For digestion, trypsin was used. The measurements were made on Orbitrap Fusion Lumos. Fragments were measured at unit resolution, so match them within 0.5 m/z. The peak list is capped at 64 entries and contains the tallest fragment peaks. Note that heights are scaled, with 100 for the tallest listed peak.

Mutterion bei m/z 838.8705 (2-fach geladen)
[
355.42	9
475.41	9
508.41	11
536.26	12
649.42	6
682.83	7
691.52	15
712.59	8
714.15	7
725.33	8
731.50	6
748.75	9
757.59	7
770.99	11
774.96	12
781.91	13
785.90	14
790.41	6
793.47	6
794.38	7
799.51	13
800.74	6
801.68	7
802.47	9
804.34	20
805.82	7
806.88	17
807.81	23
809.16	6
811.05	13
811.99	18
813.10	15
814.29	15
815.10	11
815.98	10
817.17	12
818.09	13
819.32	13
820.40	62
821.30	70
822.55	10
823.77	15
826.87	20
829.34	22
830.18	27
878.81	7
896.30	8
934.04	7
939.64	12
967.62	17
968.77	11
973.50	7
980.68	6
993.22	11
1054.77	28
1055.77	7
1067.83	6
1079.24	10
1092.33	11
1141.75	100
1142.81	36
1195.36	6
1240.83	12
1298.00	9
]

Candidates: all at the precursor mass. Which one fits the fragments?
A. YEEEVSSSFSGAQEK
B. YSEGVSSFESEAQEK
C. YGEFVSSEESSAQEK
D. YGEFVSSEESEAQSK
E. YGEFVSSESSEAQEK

B.

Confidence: 0.99
Annotated peaks: 475.41 = y_4; 508.41 = a_5; 536.26 = b_5; 649.42 = y_12++; 691.52 = y_6; 714.15 = y_13++; 757.59 = y_14++; 802.47 = y_7-H2O; 820.40 = y_7; 830.18 = precursor-H2O++; 967.62 = y_8; 968.77 = y_8 M+1; 1054.77 = y_9; 1141.75 = y_10; 1142.81 = y_10 M+1; 1240.83 = y_11; 1298.00 = y_12